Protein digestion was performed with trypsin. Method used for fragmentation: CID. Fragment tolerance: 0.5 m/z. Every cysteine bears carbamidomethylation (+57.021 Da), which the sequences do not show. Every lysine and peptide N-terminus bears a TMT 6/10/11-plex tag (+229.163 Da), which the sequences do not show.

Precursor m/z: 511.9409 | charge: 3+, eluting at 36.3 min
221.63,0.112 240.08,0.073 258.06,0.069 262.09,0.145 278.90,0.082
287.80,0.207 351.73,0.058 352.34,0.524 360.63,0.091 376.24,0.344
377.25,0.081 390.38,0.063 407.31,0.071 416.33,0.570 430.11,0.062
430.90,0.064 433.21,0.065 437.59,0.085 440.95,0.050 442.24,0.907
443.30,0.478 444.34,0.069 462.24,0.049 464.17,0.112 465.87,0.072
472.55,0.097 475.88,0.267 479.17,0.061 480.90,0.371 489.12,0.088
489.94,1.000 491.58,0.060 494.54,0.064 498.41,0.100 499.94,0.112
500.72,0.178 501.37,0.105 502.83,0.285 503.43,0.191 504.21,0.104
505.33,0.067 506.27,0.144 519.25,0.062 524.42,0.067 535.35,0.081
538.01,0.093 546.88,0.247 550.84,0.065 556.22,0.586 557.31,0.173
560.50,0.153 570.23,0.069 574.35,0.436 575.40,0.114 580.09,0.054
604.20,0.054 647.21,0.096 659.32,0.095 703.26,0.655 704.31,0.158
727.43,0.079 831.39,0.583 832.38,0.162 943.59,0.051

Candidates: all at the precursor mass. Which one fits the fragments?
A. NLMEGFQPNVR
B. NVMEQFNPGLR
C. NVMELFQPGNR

NVMEQFNPGLR, choice B. b and y ions matched to peaks: 0 for A, 12 for B and 7 for C.

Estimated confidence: 99%
Peak labels:
* 221.63 = y4(2+)
* 278.90 = y5(2+)
* 352.34 = y6(2+)
* 416.33 = y7(2+) or b5(2+)
* 442.24 = y4
* 480.90 = y8(2+)
* 489.94 = b6(2+)
* 506.27 = precursor-H2O(3+)
* 546.88 = b7(2+)
* 556.22 = y5
* 557.31 = y5 isotope
* 574.35 = b3
* 575.40 = b3 isotope
* 703.26 = y6 or b4
* 831.39 = y7 or b5